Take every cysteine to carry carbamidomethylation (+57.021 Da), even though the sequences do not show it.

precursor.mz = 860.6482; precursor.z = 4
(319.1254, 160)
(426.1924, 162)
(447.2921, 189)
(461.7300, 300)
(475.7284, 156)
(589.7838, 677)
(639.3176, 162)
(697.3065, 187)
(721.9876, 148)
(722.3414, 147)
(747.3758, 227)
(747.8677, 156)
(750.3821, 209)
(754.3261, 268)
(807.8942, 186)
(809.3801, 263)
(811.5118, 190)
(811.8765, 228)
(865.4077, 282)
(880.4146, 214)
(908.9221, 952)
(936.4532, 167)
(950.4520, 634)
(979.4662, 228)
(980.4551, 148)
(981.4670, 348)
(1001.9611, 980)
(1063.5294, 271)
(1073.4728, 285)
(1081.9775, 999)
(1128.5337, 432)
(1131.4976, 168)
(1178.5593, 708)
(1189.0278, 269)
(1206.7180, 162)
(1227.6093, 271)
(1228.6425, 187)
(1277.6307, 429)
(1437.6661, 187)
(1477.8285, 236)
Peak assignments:
426.1924: b8++
447.2921: y4
475.7284: b9++
589.7838: b11++
639.3176: b12++
697.3065: b6
722.3414: y6
750.3821: y14++
754.3261: b7
807.8942: y15++
809.3801: y7
865.4077: y16++
880.4146: y8
908.9221: y17++
950.4520: b9
981.4670: y9
1001.9611: y18++
1063.5294: b10
1073.4728: y19-NH3++
1081.9775: y19++
1128.5337: y10
1131.4976: y20++
1178.5593: b11
1189.0278: y21++
1227.6093: y11
1277.6307: b12
1437.6661: b13
Top candidate: AQQMHTGPVLDVCWSDDGSKVFTASCDKTAK (confident)
PTMs: only the fixed ones; Theoretical neutral mass: 3438.5643 Da; Matched intensity: 80%; Organism: Mus musculus

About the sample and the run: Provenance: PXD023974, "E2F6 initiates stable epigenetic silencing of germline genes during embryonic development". This one is from Mus musculus. Sample details: strain: E14TG2a embryonic stem cells; material: nuclear extract; genotype: 3xHA-E2F6 expressing; treatment: anti-HA immunoprecipitation. MS instrument: Q Exactive Plus.